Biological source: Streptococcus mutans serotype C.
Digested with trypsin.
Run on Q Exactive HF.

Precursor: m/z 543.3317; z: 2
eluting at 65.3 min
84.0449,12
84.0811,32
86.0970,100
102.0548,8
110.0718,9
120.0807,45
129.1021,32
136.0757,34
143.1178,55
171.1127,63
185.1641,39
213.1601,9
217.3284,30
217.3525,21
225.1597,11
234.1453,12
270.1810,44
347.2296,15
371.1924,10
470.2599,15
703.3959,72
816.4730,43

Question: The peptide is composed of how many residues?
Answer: It has 11 residues.

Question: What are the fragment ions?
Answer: 234.1453 = y2 +SK, 347.2296 = y3 +L, 703.3959 = y7, 816.4730 = y8 +I, 171.1127 = b2 +GL, 270.1810 = b3 +V, 129.1021 = y1-H2O, 143.1178 = a2, 185.1641 = internal LV-CO, 213.1601 = internal LV, 371.1924 = internal IGAE, 84.0449 = Imm-E-H2O, 84.0811 = Imm-K-NH3, 86.0970 = Imm-L/I, 102.0548 = Imm-E

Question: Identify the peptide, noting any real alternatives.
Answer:
- GLVIGAEVLSK | 99%

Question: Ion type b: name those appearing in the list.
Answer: b2 and b3.

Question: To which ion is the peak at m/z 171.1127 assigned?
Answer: m/z 171.1127: b2, the first 2 residues (GL), charge 1+.

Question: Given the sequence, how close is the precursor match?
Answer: Expected m/z 543.3319; deviation -0.3 ppm.

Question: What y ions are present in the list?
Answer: y2, y3, y7 and y8.